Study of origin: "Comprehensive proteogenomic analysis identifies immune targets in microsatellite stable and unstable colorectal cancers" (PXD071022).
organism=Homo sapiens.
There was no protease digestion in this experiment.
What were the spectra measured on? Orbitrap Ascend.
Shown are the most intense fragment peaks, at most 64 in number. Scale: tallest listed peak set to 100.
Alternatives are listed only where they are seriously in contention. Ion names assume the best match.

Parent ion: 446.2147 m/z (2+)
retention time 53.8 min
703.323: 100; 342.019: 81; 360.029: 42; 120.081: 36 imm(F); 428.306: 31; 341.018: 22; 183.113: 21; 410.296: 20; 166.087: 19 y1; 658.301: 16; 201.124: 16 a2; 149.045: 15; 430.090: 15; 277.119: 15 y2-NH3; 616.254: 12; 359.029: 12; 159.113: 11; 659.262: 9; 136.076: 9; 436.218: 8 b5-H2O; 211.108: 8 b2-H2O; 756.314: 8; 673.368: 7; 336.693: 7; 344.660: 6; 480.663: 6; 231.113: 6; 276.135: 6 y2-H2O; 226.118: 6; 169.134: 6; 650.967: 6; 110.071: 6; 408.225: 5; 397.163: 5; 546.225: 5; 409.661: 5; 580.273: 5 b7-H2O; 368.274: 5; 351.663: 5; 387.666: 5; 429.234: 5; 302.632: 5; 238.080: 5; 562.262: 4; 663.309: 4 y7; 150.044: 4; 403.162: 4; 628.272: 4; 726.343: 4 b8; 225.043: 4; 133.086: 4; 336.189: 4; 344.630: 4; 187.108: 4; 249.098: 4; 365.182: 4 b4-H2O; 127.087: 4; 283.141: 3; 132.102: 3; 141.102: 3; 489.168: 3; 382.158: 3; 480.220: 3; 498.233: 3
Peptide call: EVGPAGSQF - 90%
Chemical formula: C39H58N10O14 | Calculated monoisotopic mass: 890.4134 Da | Precursor mass error: +1.6 ppm | Bond coverage: 2 of 8 | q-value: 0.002